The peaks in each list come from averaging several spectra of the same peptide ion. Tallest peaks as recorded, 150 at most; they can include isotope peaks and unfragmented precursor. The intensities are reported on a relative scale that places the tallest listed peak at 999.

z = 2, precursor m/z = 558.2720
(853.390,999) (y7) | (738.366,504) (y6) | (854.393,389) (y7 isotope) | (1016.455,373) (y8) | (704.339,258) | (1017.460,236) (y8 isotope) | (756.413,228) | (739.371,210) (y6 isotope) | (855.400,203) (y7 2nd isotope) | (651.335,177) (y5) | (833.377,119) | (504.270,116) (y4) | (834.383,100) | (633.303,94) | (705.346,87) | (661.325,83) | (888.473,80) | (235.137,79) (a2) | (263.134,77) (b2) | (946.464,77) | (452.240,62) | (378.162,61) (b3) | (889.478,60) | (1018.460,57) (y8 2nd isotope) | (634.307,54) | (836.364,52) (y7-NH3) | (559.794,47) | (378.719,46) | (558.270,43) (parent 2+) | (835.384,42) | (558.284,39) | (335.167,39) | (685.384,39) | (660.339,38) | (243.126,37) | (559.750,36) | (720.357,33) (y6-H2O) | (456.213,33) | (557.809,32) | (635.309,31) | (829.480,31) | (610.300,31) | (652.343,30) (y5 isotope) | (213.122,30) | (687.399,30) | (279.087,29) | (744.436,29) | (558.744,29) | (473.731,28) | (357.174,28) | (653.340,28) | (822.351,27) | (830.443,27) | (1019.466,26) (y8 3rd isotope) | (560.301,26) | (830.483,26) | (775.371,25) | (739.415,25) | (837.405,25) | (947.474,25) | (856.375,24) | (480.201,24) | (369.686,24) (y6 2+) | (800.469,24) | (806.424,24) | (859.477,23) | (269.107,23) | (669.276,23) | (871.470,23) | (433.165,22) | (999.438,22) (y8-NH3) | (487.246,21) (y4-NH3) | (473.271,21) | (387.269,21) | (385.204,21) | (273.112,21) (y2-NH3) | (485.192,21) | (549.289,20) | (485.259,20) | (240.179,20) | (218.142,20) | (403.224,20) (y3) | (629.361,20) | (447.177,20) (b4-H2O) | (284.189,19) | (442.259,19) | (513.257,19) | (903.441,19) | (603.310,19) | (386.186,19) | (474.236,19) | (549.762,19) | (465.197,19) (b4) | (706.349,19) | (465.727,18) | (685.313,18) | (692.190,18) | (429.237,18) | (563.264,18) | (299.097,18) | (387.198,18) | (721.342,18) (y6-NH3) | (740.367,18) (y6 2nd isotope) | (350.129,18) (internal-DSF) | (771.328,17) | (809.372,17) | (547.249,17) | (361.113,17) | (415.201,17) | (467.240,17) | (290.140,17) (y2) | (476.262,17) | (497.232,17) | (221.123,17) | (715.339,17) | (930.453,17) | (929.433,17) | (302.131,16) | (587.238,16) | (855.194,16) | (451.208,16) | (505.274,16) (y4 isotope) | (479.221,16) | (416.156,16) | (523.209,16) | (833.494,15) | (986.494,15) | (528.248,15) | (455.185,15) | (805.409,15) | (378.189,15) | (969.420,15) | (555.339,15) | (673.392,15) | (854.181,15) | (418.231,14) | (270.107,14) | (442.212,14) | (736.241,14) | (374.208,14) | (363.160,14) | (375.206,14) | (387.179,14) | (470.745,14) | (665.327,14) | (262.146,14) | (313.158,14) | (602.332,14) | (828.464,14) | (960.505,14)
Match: VYDSFTIDR [0.99]
Cleavages seen: 7 of 8

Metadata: The biological source of the sample is Zea mays. MS/MS fragmentation: CID.